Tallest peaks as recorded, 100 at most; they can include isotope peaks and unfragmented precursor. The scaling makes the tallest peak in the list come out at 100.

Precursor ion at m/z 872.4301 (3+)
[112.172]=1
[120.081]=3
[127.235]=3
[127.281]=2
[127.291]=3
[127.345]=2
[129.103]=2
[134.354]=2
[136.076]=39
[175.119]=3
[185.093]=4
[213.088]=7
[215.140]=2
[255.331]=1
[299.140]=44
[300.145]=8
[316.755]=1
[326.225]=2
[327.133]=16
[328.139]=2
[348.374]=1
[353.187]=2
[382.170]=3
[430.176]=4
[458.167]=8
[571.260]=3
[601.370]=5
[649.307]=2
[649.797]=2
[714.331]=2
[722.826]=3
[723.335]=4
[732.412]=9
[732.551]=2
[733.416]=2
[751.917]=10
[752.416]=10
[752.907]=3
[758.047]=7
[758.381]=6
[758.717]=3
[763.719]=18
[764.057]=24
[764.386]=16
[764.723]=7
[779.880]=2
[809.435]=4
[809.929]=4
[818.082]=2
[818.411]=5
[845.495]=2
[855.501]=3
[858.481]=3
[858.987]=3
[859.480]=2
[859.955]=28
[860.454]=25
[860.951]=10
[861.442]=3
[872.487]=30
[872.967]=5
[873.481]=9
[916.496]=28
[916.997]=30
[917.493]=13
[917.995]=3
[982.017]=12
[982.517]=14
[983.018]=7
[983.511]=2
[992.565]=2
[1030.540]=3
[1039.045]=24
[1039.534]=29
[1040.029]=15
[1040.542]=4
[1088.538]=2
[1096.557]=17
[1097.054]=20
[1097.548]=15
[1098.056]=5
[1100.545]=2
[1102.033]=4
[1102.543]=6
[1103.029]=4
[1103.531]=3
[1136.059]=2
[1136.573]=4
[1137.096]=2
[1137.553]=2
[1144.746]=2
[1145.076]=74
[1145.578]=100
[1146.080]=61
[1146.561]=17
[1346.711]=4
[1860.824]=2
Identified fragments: none made
Peptide: unidentified

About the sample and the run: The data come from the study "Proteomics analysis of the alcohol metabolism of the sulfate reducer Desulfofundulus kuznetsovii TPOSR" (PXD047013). The sample originates from Desulfofundulus sp. TPOSR. Protease used: trypsin. Instrument and fragmentation method: Orbitrap Exploris 480, HCD.